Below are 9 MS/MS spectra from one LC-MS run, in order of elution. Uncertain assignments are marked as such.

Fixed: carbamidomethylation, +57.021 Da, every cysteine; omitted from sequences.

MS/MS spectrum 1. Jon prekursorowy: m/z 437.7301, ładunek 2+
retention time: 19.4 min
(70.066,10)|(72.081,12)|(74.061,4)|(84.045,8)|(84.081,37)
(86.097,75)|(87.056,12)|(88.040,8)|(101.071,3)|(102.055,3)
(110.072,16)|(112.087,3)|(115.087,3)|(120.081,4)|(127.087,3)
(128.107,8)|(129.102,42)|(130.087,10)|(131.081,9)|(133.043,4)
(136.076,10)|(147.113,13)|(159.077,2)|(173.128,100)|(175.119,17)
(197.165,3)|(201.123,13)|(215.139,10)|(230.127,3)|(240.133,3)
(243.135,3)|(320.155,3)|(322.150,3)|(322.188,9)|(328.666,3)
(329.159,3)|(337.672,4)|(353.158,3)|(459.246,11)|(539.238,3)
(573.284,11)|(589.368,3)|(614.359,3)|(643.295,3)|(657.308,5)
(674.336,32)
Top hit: SITNHFR
How sure: 99%
Labelled peaks:
(70.066,10) unknown|(72.081,12) unknown|(74.061,4) immonium T|(84.045,8) unknown|(84.081,37) unknown
(86.097,75) immonium L/I|(87.056,12) immonium N|(88.040,8) unknown|(101.071,3) unknown|(102.055,3) unknown
(110.072,16) immonium H|(112.087,3) immonium R-NH3|(115.087,3) unknown|(120.081,4) immonium F|(127.087,3) unknown
(128.107,8) unknown|(129.102,42) unknown|(130.087,10) unknown|(131.081,9) unknown|(133.043,4) unknown
(136.076,10) unknown|(147.113,13) unknown|(159.077,2) unknown|(173.128,100) a2|(175.119,17) y1
(197.165,3) unknown|(201.123,13) b2|(215.139,10) IT internal|(230.127,3) unknown|(240.133,3) unknown
(243.135,3) unknown|(320.155,3) unknown|(322.150,3) unknown|(322.188,9) y2|(328.666,3) y5-H2O++
(329.159,3) y5-NH3++|(337.672,4) y5++|(353.158,3) TNH internal|(459.246,11) y3|(539.238,3) unknown
(573.284,11) y4|(589.368,3) unknown|(614.359,3) unknown|(643.295,3) unknown|(657.308,5) y5-NH3
(674.336,32) y5

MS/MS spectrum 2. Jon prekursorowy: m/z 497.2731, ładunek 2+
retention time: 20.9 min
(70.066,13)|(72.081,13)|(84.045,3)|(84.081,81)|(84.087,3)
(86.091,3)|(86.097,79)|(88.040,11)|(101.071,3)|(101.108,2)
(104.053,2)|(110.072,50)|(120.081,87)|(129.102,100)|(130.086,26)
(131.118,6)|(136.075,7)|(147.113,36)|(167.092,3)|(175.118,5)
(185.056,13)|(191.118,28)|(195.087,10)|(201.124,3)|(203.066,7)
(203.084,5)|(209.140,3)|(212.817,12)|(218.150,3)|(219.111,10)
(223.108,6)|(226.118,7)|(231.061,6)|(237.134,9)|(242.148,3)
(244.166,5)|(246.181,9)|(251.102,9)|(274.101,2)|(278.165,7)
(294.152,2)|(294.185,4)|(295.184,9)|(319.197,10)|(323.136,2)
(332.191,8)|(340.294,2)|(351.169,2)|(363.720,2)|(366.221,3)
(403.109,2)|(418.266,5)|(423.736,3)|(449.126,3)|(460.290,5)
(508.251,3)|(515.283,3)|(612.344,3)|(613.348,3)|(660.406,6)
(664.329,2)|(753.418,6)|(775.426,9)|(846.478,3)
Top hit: FADSLKANK
How sure: 98%
Labelled peaks:
(70.066,13) unknown|(72.081,13) unknown|(84.045,3) unknown|(84.081,81) immonium K-NH3|(84.087,3) unknown
(86.091,3) unknown|(86.097,79) immonium L/I|(88.040,11) immonium D|(101.071,3) unknown|(101.108,2) immonium K
(104.053,2) unknown|(110.072,50) unknown|(120.081,87) immonium F|(129.102,100) y1-H2O|(130.086,26) y1-NH3
(131.118,6) unknown|(136.075,7) unknown|(147.113,36) y1|(167.092,3) unknown|(175.118,5) unknown
(185.056,13) unknown|(191.118,28) a2|(195.087,10) unknown|(201.124,3) unknown|(203.066,7) unknown
(203.084,5) unknown|(209.140,3) unknown|(212.817,12) unknown|(218.150,3) unknown|(219.111,10) b2
(223.108,6) unknown|(226.118,7) unknown|(231.061,6) unknown|(237.134,9) unknown|(242.148,3) unknown
(244.166,5) unknown|(246.181,9) unknown|(251.102,9) unknown|(274.101,2) ADS internal|(278.165,7) unknown
(294.152,2) unknown|(294.185,4) unknown|(295.184,9) unknown|(319.197,10) unknown|(323.136,2) unknown
(332.191,8) y3|(340.294,2) unknown|(351.169,2) unknown|(363.720,2) unknown|(366.221,3) unknown
(403.109,2) unknown|(418.266,5) unknown|(423.736,3) y8++|(449.126,3) unknown|(460.290,5) y4
(508.251,3) unknown|(515.283,3) unknown|(612.344,3) unknown|(613.348,3) unknown|(660.406,6) y6
(664.329,2) unknown|(753.418,6) unknown|(775.426,9) y7|(846.478,3) y8

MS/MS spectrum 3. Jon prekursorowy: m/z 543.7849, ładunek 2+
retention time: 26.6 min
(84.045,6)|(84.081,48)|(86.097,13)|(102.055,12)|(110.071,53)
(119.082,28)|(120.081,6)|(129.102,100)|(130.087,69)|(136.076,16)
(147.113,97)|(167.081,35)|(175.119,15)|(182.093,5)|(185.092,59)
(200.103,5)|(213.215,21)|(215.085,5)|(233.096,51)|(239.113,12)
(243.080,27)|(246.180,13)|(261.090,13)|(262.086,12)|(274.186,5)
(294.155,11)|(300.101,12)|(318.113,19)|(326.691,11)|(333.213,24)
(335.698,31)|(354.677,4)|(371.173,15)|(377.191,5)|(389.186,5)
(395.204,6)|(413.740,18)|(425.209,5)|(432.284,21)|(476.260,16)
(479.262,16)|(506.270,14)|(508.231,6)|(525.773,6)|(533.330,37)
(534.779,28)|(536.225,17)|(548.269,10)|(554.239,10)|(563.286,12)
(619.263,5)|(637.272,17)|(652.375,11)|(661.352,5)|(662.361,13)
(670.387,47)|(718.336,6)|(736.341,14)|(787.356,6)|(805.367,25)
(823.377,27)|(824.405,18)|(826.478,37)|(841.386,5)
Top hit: EMGVHTVSVK
How sure: 99%
Labelled peaks:
(84.045,6) immonium E-H2O|(84.081,48) immonium K-NH3|(86.097,13) unknown|(102.055,12) a1|(110.071,53) immonium H
(119.082,28) unknown|(120.081,6) unknown|(129.102,100) y1-H2O|(130.087,69) y1-NH3|(136.076,16) unknown
(147.113,97) y1|(167.081,35) unknown|(175.119,15) unknown|(182.093,5) unknown|(185.092,59) unknown
(200.103,5) unknown|(213.215,21) unknown|(215.085,5) unknown|(233.096,51) a2|(239.113,12) HT internal
(243.080,27) b2-H2O|(246.180,13) y2|(261.090,13) b2|(262.086,12) unknown|(274.186,5) unknown
(294.155,11) GVH internal|(300.101,12) b3-H2O|(318.113,19) b3|(326.691,11) y6-H2O++|(333.213,24) y3
(335.698,31) y6++|(354.677,4) unknown|(371.173,15) unknown|(377.191,5) unknown|(389.186,5) unknown
(395.204,6) GVHT internal|(413.740,18) y8++|(425.209,5) unknown|(432.284,21) y4|(476.260,16) unknown
(479.262,16) y9++|(506.270,14) unknown|(508.231,6) unknown|(525.773,6) unknown|(533.330,37) y5
(534.779,28) precursor-H2O++|(536.225,17) b5-H2O|(548.269,10) unknown|(554.239,10) b5|(563.286,12) unknown
(619.263,5) unknown|(637.272,17) b6-H2O|(652.375,11) y6-H2O|(661.352,5) unknown|(662.361,13) unknown
(670.387,47) y6|(718.336,6) unknown|(736.341,14) b7-H2O|(787.356,6) unknown|(805.367,25) unknown
(823.377,27) b8-H2O|(824.405,18) unknown|(826.478,37) y8|(841.386,5) b8

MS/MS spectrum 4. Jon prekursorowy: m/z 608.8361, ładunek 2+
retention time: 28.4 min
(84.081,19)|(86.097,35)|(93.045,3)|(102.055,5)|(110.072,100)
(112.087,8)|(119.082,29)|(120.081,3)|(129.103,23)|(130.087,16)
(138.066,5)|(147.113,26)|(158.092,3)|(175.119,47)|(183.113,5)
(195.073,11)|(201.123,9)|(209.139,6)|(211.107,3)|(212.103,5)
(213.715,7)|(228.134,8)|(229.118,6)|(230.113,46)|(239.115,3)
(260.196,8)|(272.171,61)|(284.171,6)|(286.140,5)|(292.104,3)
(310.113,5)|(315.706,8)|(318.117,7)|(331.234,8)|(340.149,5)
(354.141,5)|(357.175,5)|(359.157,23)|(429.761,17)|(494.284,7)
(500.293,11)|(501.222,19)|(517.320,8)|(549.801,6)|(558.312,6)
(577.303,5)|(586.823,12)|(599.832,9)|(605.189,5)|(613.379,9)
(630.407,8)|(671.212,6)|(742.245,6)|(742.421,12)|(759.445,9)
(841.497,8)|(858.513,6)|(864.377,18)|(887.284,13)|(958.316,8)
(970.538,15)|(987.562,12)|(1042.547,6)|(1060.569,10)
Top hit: TQEVELSVRR
How sure: 50%
Next best: TQEVEISVRR (50%)
The I/L forms fit the peaks equally well.
Labelled peaks under the best match:
(84.081,19) unknown|(86.097,35) immonium L/I|(93.045,3) unknown|(102.055,5) immonium E|(110.072,100) unknown
(112.087,8) immonium R-NH3|(119.082,29) unknown|(120.081,3) unknown|(129.103,23) unknown|(130.087,16) unknown
(138.066,5) unknown|(147.113,26) unknown|(158.092,3) y1-NH3|(175.119,47) y1|(183.113,5) unknown
(195.073,11) unknown|(201.123,9) unknown|(209.139,6) unknown|(211.107,3) unknown|(212.103,5) b2-H2O
(213.715,7) unknown|(228.134,8) unknown|(229.118,6) unknown|(230.113,46) b2|(239.115,3) unknown
(260.196,8) unknown|(272.171,61) unknown|(284.171,6) unknown|(286.140,5) unknown|(292.104,3) unknown
(310.113,5) unknown|(315.706,8) y5++|(318.117,7) unknown|(331.234,8) unknown|(340.149,5) unknown
(354.141,5) unknown|(357.175,5) QEV internal|(359.157,23) b3|(429.761,17) y7++|(494.284,7) y8++
(500.293,11) y4-NH3|(501.222,19) unknown|(517.320,8) y4|(549.801,6) y9-NH3++|(558.312,6) y9++
(577.303,5) unknown|(586.823,12) unknown|(599.832,9) precursor-H2O++|(605.189,5) unknown|(613.379,9) y5-NH3
(630.407,8) y5|(671.212,6) unknown|(742.245,6) unknown|(742.421,12) y6-NH3|(759.445,9) y6
(841.497,8) y7-NH3|(858.513,6) y7|(864.377,18) unknown|(887.284,13) unknown|(958.316,8) unknown
(970.538,15) y8-NH3|(987.562,12) y8|(1042.547,6) b9|(1060.569,10) unknown

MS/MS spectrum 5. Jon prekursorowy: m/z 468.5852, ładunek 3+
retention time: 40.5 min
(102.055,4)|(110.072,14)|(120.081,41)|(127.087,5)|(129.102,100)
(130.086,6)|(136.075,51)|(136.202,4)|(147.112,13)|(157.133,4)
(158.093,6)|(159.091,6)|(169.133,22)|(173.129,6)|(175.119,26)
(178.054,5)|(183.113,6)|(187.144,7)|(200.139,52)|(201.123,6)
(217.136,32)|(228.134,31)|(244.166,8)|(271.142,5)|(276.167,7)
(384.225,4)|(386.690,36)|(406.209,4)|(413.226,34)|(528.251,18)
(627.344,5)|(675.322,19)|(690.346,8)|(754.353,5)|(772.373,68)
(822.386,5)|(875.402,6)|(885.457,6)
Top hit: YKNILPFDHTR
How sure: 98%
Labelled peaks:
(102.055,4) unknown|(110.072,14) immonium H|(120.081,41) immonium F|(127.087,5) unknown|(129.102,100) unknown
(130.086,6) unknown|(136.075,51) immonium Y|(136.202,4) unknown|(147.112,13) unknown|(157.133,4) unknown
(158.093,6) y1-NH3|(159.091,6) unknown|(169.133,22) unknown|(173.129,6) unknown|(175.119,26) y1
(178.054,5) unknown|(183.113,6) unknown|(187.144,7) unknown|(200.139,52) NI-CO internal|(201.123,6) unknown
(217.136,32) unknown|(228.134,31) NI internal|(244.166,8) unknown|(271.142,5) unknown|(276.167,7) y2
(384.225,4) unknown|(386.690,36) y6++|(406.209,4) b3|(413.226,34) y3|(528.251,18) y4
(627.344,5) unknown|(675.322,19) y5|(690.346,8) unknown|(754.353,5) unknown|(772.373,68) y6
(822.386,5) unknown|(875.402,6) unknown|(885.457,6) y7

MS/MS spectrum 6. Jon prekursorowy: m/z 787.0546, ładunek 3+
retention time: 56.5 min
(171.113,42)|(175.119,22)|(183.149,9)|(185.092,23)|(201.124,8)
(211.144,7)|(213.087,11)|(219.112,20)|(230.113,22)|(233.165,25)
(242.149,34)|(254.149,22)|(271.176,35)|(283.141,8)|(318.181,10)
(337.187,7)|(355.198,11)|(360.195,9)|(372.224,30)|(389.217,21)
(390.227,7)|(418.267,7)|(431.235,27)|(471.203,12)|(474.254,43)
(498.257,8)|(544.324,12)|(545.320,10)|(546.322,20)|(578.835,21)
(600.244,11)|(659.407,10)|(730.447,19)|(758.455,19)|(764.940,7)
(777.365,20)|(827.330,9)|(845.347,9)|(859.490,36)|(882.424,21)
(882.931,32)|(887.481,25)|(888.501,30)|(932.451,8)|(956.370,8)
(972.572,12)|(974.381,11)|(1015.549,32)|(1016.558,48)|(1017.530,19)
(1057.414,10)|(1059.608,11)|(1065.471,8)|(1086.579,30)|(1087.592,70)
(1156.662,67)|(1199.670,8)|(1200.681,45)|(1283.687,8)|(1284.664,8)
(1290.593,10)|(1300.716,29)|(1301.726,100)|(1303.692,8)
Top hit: SM[Oxidation]HVESGTETQPSIEAIQSAIK
How sure: 99%
Labelled peaks:
(171.113,42) unknown|(175.119,22) unknown|(183.149,9) unknown|(185.092,23) unknown|(201.124,8) y4-NH3++
(211.144,7) unknown|(213.087,11) unknown|(219.112,20) unknown|(230.113,22) unknown|(233.165,25) unknown
(242.149,34) unknown|(254.149,22) unknown|(271.176,35) unknown|(283.141,8) unknown|(318.181,10) unknown
(337.187,7) unknown|(355.198,11) unknown|(360.195,9) unknown|(372.224,30) unknown|(389.217,21) unknown
(390.227,7) unknown|(418.267,7) y4|(431.235,27) unknown|(471.203,12) b4|(474.254,43) unknown
(498.257,8) PSIEA internal|(544.324,12) unknown|(545.320,10) unknown|(546.322,20) y5|(578.835,21) y11++
(600.244,11) b5|(659.407,10) y6|(730.447,19) y7|(758.455,19) unknown|(764.940,7) unknown
(777.365,20) unknown|(827.330,9) b8-H2O|(845.347,9) b8|(859.490,36) y8|(882.424,21) unknown
(882.931,32) unknown|(887.481,25) unknown|(888.501,30) unknown|(932.451,8) unknown|(956.370,8) b9-H2O
(972.572,12) y9|(974.381,11) b9|(1015.549,32) unknown|(1016.558,48) unknown|(1017.530,19) unknown
(1057.414,10) unknown|(1059.608,11) y10|(1065.471,8) unknown|(1086.579,30) unknown|(1087.592,70) unknown
(1156.662,67) y11|(1199.670,8) unknown|(1200.681,45) unknown|(1283.687,8) unknown|(1284.664,8) unknown
(1290.593,10) unknown|(1300.716,29) unknown|(1301.726,100) unknown|(1303.692,8) unknown

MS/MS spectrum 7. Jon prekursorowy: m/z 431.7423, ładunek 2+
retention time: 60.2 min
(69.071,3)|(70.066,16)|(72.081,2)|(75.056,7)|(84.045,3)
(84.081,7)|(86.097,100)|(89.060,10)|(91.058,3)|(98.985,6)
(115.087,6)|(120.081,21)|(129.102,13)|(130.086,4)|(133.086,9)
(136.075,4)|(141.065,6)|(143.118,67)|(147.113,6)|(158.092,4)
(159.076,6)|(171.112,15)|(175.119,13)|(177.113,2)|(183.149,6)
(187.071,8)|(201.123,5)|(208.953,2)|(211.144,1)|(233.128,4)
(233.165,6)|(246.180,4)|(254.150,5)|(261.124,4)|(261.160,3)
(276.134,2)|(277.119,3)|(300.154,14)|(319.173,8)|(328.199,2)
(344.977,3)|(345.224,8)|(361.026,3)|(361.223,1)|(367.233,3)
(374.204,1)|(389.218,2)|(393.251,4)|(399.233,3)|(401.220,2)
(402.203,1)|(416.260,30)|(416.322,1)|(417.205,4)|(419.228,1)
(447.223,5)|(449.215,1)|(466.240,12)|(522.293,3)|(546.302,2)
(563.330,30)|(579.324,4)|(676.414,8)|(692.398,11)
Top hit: ADLFAGIR
How sure: 99%
Labelled peaks:
(69.071,3) unknown|(70.066,16) unknown|(72.081,2) unknown|(75.056,7) unknown|(84.045,3) unknown
(84.081,7) unknown|(86.097,100) immonium L/I|(89.060,10) unknown|(91.058,3) unknown|(98.985,6) unknown
(115.087,6) unknown|(120.081,21) immonium F|(129.102,13) unknown|(130.086,4) unknown|(133.086,9) unknown
(136.075,4) unknown|(141.065,6) unknown|(143.118,67) GI-CO internal|(147.113,6) unknown|(158.092,4) y1-NH3
(159.076,6) a2|(171.112,15) GI internal|(175.119,13) y1|(177.113,2) unknown|(183.149,6) unknown
(187.071,8) b2|(201.123,5) unknown|(208.953,2) unknown|(211.144,1) unknown|(233.128,4) unknown
(233.165,6) LF-CO internal|(246.180,4) unknown|(254.150,5) unknown|(261.124,4) unknown|(261.160,3) LF internal
(276.134,2) FAG internal|(277.119,3) unknown|(300.154,14) b3|(319.173,8) unknown|(328.199,2) y3-NH3
(344.977,3) unknown|(345.224,8) y3|(361.026,3) unknown|(361.223,1) unknown|(367.233,3) unknown
(374.204,1) unknown|(389.218,2) LFAG internal|(393.251,4) unknown|(399.233,3) y4-NH3|(401.220,2) unknown
(402.203,1) unknown|(416.260,30) y4|(416.322,1) unknown|(417.205,4) unknown|(419.228,1) a4
(447.223,5) b4|(449.215,1) unknown|(466.240,12) unknown|(522.293,3) unknown|(546.302,2) y5-NH3
(563.330,30) y5|(579.324,4) unknown|(676.414,8) y6|(692.398,11) unknown

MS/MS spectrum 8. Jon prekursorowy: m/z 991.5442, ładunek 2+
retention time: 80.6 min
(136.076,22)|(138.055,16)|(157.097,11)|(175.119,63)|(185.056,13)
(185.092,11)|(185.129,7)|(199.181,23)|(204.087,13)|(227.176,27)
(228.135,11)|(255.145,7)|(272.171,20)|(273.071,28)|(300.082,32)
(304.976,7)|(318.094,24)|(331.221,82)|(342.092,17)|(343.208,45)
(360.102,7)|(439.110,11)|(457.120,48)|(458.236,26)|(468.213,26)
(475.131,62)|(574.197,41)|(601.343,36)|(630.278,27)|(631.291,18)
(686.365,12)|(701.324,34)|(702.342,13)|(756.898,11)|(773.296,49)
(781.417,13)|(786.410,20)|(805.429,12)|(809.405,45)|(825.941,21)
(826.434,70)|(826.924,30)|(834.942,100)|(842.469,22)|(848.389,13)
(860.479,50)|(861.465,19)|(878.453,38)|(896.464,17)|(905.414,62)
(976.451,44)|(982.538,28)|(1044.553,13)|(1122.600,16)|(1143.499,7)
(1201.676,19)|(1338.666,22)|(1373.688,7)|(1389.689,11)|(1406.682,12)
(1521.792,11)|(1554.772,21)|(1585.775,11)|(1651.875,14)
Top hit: LLSPPTGDLLDVLAMDRR
How sure: 90%
Labelled peaks:
(136.076,22) unknown|(138.055,16) unknown|(157.097,11) SP-CO internal|(175.119,63) y1|(185.056,13) unknown
(185.092,11) SP internal|(185.129,7) LA internal|(199.181,23) a2|(204.087,13) unknown|(227.176,27) b2
(228.135,11) unknown|(255.145,7) unknown|(272.171,20) unknown|(273.071,28) unknown|(300.082,32) unknown
(304.976,7) unknown|(318.094,24) unknown|(331.221,82) y2|(342.092,17) unknown|(343.208,45) unknown
(360.102,7) unknown|(439.110,11) unknown|(457.120,48) unknown|(458.236,26) unknown|(468.213,26) PPTGD internal
(475.131,62) unknown|(574.197,41) unknown|(601.343,36) y10++|(630.278,27) unknown|(631.291,18) y5-NH3
(686.365,12) unknown|(701.324,34) unknown|(702.342,13) unknown|(756.898,11) unknown|(773.296,49) unknown
(781.417,13) b8|(786.410,20) y14++|(805.429,12) unknown|(809.405,45) unknown|(825.941,21) y15-H2O++
(826.434,70) y15-NH3++|(826.924,30) unknown|(834.942,100) y15++|(842.469,22) y7-H2O|(848.389,13) unknown
(860.479,50) y7|(861.465,19) unknown|(878.453,38) y16++|(896.464,17) unknown|(905.414,62) unknown
(976.451,44) unknown|(982.538,28) precursor-H2O++|(1044.553,13) unknown|(1122.600,16) b11|(1143.499,7) unknown
(1201.676,19) y10|(1338.666,22) unknown|(1373.688,7) unknown|(1389.689,11) unknown|(1406.682,12) unknown
(1521.792,11) unknown|(1554.772,21) unknown|(1585.775,11) unknown|(1651.875,14) b16

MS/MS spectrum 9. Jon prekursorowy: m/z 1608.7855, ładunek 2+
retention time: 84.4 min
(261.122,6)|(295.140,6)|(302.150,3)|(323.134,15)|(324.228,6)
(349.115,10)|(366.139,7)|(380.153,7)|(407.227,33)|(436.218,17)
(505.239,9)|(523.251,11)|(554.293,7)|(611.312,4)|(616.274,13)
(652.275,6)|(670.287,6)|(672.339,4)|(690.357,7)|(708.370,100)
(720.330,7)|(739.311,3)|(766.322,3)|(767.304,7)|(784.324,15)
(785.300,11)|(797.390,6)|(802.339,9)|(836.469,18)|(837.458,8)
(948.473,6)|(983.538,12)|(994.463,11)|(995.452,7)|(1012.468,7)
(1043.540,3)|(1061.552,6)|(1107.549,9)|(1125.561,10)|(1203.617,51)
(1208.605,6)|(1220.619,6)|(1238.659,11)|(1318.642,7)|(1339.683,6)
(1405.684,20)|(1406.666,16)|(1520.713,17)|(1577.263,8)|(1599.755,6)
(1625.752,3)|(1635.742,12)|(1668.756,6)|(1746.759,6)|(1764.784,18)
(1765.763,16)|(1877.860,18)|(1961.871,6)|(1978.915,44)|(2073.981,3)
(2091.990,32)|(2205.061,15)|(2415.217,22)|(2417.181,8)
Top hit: EGPGLSM[Oxidation]NPLLLTLEDDSDGYFKPGFPYK
How sure: 90%
Labelled peaks:
(261.122,6) PY internal|(295.140,6) unknown|(302.150,3) PGF internal|(323.134,15) b4-H2O|(324.228,6) PLL internal
(349.115,10) SM[Oxidation]N internal|(366.139,7) unknown|(380.153,7) unknown|(407.227,33) y3|(436.218,17) b5-H2O
(505.239,9) unknown|(523.251,11) b6-H2O|(554.293,7) y4|(611.312,4) y5|(616.274,13) PGLSM[Oxidation]N internal
(652.275,6) unknown|(670.287,6) b7-H2O|(672.339,4) unknown|(690.357,7) unknown|(708.370,100) y6
(720.330,7) unknown|(739.311,3) unknown|(766.322,3) unknown|(767.304,7) unknown|(784.324,15) b8-H2O
(785.300,11) b8-NH3|(797.390,6) unknown|(802.339,9) b8|(836.469,18) y7|(837.458,8) unknown
(948.473,6) b10-CH4SO|(983.538,12) y8|(994.463,11) b10-H2O|(995.452,7) b10-NH3|(1012.468,7) b10
(1043.540,3) unknown|(1061.552,6) unknown|(1107.549,9) b11-H2O|(1125.561,10) b11|(1203.617,51) y10
(1208.605,6) unknown|(1220.619,6) b12-H2O|(1238.659,11) b12|(1318.642,7) y11|(1339.683,6) b13
(1405.684,20) y12|(1406.666,16) unknown|(1520.713,17) y13|(1577.263,8) unknown|(1599.755,6) precursor-H2O++
(1625.752,3) unknown|(1635.742,12) y14|(1668.756,6) unknown|(1746.759,6) y15-H2O|(1764.784,18) y15
(1765.763,16) unknown|(1877.860,18) y16|(1961.871,6) y17-NH3|(1978.915,44) y17|(2073.981,3) y18-H2O
(2091.990,32) y18|(2205.061,15) y19|(2415.217,22) y21|(2417.181,8) unknown

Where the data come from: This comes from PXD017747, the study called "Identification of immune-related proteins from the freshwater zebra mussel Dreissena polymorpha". Sample species: Dreissena polymorpha. Peptides were generated by digestion with trypsin. MS instrument: Q Exactive HF.